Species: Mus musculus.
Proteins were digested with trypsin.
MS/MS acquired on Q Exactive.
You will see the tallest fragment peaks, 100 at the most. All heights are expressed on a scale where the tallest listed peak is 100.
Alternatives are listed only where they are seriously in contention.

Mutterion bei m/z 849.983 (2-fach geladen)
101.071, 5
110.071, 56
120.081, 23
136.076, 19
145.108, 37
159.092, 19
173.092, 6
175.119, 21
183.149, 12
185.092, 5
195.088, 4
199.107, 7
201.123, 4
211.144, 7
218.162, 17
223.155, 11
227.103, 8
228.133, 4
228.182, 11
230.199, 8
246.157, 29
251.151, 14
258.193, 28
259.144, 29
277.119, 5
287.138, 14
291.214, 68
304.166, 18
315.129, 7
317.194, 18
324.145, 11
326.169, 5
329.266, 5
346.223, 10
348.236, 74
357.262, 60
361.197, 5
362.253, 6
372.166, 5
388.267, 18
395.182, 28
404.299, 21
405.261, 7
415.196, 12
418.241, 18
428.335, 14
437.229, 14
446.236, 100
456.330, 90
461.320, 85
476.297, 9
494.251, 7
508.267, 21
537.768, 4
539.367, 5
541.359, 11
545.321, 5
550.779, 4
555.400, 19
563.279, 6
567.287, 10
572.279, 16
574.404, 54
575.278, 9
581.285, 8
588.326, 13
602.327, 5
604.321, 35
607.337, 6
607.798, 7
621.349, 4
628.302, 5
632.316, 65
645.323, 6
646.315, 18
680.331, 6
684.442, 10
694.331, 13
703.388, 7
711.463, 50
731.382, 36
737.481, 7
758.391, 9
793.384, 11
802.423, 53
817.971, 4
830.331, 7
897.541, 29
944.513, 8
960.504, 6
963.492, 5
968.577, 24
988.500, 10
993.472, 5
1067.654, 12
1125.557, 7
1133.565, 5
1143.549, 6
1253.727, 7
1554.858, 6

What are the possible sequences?
[+144.1021]-TAEWVAWHLLGK[+144.1021] (0.99)

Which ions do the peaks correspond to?
291.214 y1 +K[+144.1021], 348.236 y2 +G, 461.320 y3 +L, 574.404 y4 +L, 711.463 y5 +H, 897.541 y6 +W, 968.577 y7 +A, 1067.654 y8 +V, 1253.727 y9 +W, 246.157 b1 +[+144.1021]-T, 317.194 b2 +A, 446.236 b3 +E, 632.316 b4 +W, 731.382 b5 +V, 802.423 b6 +A, 988.500 b7 +W, 1125.557 b8 +H, 563.279 b8²⁺, 218.162 a1, 418.241 a3, 604.321 a4, 703.388 a5, 960.504 a7, 223.155 internal-HL-CO, 251.151 internal-HL, 324.145 internal-WH, 395.182 internal-AWH, 415.196 internal-EWV, 437.229 internal-WHL, 494.251 internal-VAWH, 508.267 internal-AWHL, 110.071 imm H, 159.092 imm W, 145.108 tag ion

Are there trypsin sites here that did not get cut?
None were missed.

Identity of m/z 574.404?
The peak at m/z 574.404 belongs to y4, i.e. the last 4 residues (LLGK), charge 1+.

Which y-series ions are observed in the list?
y1, y2, y3, y4, y5, y6, y7, y8 and y9.

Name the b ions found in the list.
b1, b2, b3, b4, b5, b6, b7 and b8.